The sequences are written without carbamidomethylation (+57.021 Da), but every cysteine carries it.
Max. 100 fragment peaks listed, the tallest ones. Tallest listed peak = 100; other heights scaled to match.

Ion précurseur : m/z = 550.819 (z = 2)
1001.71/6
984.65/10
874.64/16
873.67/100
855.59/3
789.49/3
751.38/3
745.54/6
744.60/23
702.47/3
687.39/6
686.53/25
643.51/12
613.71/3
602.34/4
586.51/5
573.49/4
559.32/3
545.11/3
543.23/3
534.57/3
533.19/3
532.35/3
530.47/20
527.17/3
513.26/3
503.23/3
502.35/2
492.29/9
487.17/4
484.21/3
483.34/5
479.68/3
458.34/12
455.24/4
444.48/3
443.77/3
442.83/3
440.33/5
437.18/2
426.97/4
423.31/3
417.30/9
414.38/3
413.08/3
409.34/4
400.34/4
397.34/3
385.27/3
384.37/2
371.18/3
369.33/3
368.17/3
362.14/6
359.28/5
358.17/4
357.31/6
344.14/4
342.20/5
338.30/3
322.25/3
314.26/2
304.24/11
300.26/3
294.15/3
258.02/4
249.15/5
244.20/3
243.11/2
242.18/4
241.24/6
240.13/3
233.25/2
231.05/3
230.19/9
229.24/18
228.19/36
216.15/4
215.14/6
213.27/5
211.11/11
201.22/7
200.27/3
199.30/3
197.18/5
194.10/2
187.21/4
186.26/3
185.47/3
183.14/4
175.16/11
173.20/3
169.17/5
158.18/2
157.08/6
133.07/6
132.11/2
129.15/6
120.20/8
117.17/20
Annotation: 175.16 -> y1 +R, 304.24 -> y2 +E, 417.30 -> y3 +L, 530.47 -> y4 +L, 643.51 -> y5 +I, 744.60 -> y6 +T, 873.67 -> y7 +E, 1001.71 -> y8 +Q, 228.19 -> b2 +VQ, 357.31 -> b3 +E, 458.34 -> b4 +T, 400.34 -> y3-NH3, 855.59 -> y7-H2O, 984.65 -> y8-NH3, 211.11 -> b2-NH3, 440.33 -> b4-H2O, 200.27 -> a2, 745.54 -> y6 M+1, 874.64 -> y7 M+1
Best candidate: VQETILLER
Certainty: 0.99
Formula: C48H85N13O16; Theoretical neutral mass: 1099.6237 Da; Cleavages seen: 8 of 8; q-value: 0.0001; Protein's organism: Deinococcus radiodurans; Observed mass: 1099.623 Da

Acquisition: Digest: trypsin. Ion dissociation was performed by HCD. Expect fragment mass errors of up to 0.5 m/z.